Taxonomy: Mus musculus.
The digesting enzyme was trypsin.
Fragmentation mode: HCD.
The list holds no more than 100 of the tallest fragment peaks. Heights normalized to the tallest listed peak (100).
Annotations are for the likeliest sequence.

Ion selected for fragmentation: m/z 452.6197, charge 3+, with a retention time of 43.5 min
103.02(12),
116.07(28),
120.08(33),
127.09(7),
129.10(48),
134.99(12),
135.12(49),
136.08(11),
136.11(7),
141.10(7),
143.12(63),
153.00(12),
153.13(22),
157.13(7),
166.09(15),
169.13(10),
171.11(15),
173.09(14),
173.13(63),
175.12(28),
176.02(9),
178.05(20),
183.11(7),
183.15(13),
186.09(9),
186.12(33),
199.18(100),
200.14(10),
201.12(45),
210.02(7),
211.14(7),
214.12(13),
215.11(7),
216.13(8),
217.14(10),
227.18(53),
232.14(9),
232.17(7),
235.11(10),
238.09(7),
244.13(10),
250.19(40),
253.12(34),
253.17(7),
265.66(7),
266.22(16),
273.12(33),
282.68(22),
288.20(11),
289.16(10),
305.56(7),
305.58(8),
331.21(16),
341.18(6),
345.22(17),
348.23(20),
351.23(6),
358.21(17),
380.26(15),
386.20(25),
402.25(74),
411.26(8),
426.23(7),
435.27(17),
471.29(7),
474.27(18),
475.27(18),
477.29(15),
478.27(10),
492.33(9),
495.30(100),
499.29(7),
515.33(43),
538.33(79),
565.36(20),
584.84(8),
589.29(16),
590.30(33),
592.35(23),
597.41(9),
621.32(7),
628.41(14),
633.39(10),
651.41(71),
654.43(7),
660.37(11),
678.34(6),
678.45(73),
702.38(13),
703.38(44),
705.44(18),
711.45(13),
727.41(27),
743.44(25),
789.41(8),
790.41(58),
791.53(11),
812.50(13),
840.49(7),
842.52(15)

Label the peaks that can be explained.
153.13  y(1) +K[Label:13C(6)]
266.22  y(2) +I
380.26  y(3) +N
538.33  y(5) +SA
651.41  y(6) +L
214.12  b(2) +NV
348.23  b(3) +K[Label:13C(6)]
495.30  b(4) +F
592.35  b(5) +P
705.44  b(6) +I
135.12  y(1)-H2O
136.11  y(1)-NH3
331.21  b(3)-NH3
477.29  b(4)-H2O
478.27  b(4)-NH3
186.12  a(2)
273.12  int. SAN
386.20  int. LSAN
411.26  int. PILS
471.29  int. FPIL
492.33  int. K[Label:13C(6)]FPI
120.08  imm(F)

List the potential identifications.
NVK[Label:13C(6)]FPILSANIK[Label:13C(6)] [very strong]

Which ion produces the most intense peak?
The identity of the m/z 495.30 peak is b(4): the first 4 residues (NVKF), charge 1+.

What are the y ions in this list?
y1, y2, y3, y5 and y6.

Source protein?
5'-nucleotidase (Nt5e, Q61503), residues 136 to 147; number of other genes with the same peptide: 1.

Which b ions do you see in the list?
b2, b3, b4, b5 and b6.